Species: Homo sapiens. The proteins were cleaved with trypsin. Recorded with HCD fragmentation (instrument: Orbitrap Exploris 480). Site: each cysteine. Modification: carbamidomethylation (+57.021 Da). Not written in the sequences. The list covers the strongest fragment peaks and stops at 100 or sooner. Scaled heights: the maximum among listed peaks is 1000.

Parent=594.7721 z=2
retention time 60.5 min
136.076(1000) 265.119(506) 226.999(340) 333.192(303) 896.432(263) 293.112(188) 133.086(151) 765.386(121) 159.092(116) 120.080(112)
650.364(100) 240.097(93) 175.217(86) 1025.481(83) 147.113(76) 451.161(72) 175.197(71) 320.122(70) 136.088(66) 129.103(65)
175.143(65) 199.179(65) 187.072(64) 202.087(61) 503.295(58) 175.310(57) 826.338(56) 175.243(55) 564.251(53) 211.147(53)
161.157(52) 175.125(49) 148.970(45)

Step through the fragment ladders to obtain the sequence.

Precursor (2+) at m/z 594.7721: neutral mass 1187.530 Da.

y fragments, read from the C-terminus, starting with one water and one proton (19.018):
y1 147.113: +128.095 = K
y2 333.192: +186.079 = W
y4 503.295: +170.103 = a gap that may be A + V, or G + L/I (this step gives no order)
y5 650.364: +147.069 = F
y6 765.386: +115.022 = D
y7 896.432: +131.046 = M
y8 1025.481: +129.049 = E
What is left from the last y ion to MH+: 163.06 = Y

What the steps support is YEMDF<gap 170.103>WK; they leave the rest open.

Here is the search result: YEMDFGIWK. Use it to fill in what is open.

170.103: GI, 170.106 by calculation
Its calculated mass is 1187.532 Da, and the precursor gives 1187.530.

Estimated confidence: almost certain
Assignments:
- 120.080: F immonium
- 129.103: y1-H2O
- 136.076: Y immonium
- 147.113: y1
- 159.092: W immonium
- 265.119: a2
- 293.112: b2
- 320.122: internal DFG
- 333.192: y2
- 451.161: internal MDFG
- 503.295: y4
- 650.364: y5
- 765.386: y6
- 896.432: y7
- 1025.481: y8